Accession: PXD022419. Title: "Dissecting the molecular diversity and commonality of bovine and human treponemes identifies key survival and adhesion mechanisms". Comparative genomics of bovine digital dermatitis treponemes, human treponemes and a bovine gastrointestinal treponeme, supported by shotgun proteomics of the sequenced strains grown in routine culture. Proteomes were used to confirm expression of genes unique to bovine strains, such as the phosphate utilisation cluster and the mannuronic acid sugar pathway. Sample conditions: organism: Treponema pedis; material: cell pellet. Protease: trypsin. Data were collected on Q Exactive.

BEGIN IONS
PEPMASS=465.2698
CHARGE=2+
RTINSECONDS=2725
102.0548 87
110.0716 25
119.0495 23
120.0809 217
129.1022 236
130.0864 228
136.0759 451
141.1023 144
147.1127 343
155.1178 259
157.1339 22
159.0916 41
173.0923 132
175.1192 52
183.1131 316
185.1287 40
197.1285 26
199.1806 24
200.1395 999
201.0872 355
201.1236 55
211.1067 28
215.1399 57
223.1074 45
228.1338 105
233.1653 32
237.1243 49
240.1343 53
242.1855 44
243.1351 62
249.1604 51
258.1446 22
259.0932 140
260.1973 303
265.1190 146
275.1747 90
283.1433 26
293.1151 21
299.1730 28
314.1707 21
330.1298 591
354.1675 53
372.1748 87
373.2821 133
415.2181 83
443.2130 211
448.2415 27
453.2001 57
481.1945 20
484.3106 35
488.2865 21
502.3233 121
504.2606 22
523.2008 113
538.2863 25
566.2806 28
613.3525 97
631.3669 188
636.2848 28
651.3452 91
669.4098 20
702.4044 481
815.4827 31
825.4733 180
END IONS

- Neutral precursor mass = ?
  It comes to 928.525 Da, via (m/z − 1.00728) × 2.

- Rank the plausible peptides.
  {"NLAEEILK": "near certain, 99%"}

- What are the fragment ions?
  102.05 (imm E), 129.10 (y1-H2O), 130.09 (y1-NH3), 147.11 (y1), 200.14 (a2), 211.11 (b2-NH3), 228.13 (b2), 242.19 (y2-H2O), 260.20 (y2), 299.17 (b3), 314.17 (int. LAE), 330.13 (int. AEE), 354.17 (int. EEI-H2O), 372.17 (int. EEI), 373.28 (y3), 443.21 (int. LAEE), 484.31 (y4-H2O), 502.32 (y4), 613.35 (y5-H2O), 631.37 (y5), 702.40 (y6), 815.48 (y7)

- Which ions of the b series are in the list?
  b2 and b3.

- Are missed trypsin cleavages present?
  No missed cleavages.